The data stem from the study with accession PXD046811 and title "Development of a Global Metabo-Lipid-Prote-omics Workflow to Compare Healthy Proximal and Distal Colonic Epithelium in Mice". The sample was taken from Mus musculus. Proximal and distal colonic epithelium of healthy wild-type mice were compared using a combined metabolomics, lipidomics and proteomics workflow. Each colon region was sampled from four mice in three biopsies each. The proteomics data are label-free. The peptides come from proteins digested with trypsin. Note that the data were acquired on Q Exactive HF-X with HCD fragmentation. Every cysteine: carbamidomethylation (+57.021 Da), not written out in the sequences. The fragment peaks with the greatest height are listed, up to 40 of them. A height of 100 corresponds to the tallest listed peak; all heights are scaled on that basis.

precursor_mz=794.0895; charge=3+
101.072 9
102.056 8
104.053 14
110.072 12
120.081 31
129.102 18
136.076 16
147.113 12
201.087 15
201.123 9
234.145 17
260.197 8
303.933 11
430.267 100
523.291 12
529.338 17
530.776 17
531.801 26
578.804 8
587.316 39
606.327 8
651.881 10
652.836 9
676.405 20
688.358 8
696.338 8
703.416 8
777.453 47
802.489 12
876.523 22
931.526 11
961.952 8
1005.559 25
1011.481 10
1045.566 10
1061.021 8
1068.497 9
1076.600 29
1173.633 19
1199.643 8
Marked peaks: 101.072 = imm Q; 102.056 = imm E; 104.053 = imm M; 110.072 = imm H; 120.081 = imm F; 129.102 = y1-H2O; 147.113 = y1; 201.087 = int(AE); 201.123 = int(VT); 234.145 = y2; 430.267 = y4; 523.291 = b9++; 529.338 = y5; 578.804 = b10-NH3++; 587.316 = b10++; 652.836 = b11++; 676.405 = y6; 688.358 = b12++; 703.416 = b6; 777.453 = y7; 802.489 = b7; 876.523 = y8; 931.526 = b8; 1005.559 = y9; 1045.566 = b9; 1076.600 = y10; 1173.633 = b10
Best candidate: LPLEHLVENQMAEVTFVPVSK [0.99]
Modifications: none | Chemical formula: C108H174N26O32S | Calculated mass: 2379.2508 Da | Precursor error: -1.7 ppm | Taxon: Mus musculus | Measured neutral mass: 2379.247 Da